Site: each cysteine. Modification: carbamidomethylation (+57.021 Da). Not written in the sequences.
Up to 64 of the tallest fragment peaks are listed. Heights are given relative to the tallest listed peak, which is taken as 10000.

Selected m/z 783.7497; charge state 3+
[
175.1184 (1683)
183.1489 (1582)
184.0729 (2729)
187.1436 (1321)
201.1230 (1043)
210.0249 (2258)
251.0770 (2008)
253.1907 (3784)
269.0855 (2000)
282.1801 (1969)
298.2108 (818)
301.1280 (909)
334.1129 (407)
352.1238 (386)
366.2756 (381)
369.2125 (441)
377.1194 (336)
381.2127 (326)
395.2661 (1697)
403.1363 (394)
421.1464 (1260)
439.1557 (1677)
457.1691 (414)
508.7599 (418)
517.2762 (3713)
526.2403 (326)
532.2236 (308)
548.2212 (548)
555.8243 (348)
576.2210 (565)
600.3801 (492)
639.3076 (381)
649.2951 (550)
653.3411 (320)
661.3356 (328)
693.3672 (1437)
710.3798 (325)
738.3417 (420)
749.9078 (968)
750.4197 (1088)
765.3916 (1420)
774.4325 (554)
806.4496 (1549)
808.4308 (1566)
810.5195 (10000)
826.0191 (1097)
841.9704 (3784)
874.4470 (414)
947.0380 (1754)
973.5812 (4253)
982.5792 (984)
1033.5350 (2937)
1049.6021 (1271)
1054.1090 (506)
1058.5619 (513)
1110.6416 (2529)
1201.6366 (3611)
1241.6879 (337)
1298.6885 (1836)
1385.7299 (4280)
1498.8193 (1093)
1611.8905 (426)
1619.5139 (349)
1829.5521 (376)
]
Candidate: DH(ox)TSPLALISGMHYPLAQLIR
Probability correct: 75%
Neutral mass: 2348.227 Da
Peak labels:
ion	m/z
y1	175.12
internal IS	201.12
b2-H2O	251.08
b2	269.09
internal PLA	282.18
internal LAL	298.21
internal HY	301.13
b3-H2O	352.12
internal SPLA	369.21
internal PLAL	395.27
b4-H2O	439.16
b4	457.17
b10-H2O^2	517.28
y9^2	555.82
y5	600.38
b6-H2O	649.30
y12^2	693.37
b7	738.34
y13^2	749.91
y14^2	806.45
y7	810.52
y15^2	841.97
y17^2	947.04
y8	973.58
b10-H2O	1033.54
y9	1110.64
y10	1241.69
y11	1298.69
y12	1385.73
y13	1498.82
y14	1611.89

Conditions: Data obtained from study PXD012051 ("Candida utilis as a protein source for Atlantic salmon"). In terms of species, the sample is from Salmo salar. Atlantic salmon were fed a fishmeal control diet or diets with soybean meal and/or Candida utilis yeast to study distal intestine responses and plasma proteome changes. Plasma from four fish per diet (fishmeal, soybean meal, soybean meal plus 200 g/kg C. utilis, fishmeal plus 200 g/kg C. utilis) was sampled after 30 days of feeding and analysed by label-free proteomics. Recorded for this sample: material: blood plasma. Digest: trypsin. Instrument | Q Exactive.